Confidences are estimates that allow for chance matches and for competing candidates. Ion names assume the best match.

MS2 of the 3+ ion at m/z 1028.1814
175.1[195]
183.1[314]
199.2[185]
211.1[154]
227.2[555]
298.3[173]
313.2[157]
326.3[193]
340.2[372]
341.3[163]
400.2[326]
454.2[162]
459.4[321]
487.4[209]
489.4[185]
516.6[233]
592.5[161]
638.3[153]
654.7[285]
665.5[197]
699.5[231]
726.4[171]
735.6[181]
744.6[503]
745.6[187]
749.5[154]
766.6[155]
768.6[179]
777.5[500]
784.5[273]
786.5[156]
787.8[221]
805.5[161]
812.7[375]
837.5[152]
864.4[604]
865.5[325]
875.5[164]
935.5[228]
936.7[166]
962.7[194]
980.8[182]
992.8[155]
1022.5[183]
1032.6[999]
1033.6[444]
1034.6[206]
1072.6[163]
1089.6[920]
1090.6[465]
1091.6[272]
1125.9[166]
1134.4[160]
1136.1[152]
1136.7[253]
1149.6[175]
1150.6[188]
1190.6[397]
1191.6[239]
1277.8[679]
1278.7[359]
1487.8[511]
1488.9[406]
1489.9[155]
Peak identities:
y1 175.1
y3 400.2
y6 777.5
y7 864.4
y8 935.5
y9 1032.6
y10 1089.6
y11 1190.6
y12 1277.8
y14 1487.8
y14++ 744.6
y23++ 1136.1
b2 227.2
b3 340.2
b4 487.4
b6 699.5
b7 812.7
b9 980.8
y10-NH3 1072.6
b9-H2O 962.7
a2 199.2
a4 459.4
parent-H2O+++ 1022.5
y7 M+1 865.5
y8 M+1 936.7
y9 M+1 1033.6
y10 M+1 1090.6
y11 M+1 1191.6
y12 M+1 1278.7
y14 M+1 1488.9
Hits:
* LLLFPDLPAGSPSLSSPLSTGPASGC(+57.02)C(+57.02)PQR	almost certain
Mods: carbamidomethylation on C26 and carbamidomethylation on C27
Formula: C134H216N36O43S2
Backbone bonds with an ion: 16 of 29
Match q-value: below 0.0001
Protein: Uncharacterized protein (TGME49_252480, A0A125YH82)
Species: Toxoplasma gondii
Neutral mass: 3081.522 Da

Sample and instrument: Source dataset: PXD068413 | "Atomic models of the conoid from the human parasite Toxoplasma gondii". Taxonomy: Toxoplasma gondii. Digested with trypsin. The peptides were measured on Orbitrap Eclipse. The fragment scans are low resolution (about ±0.5 m/z).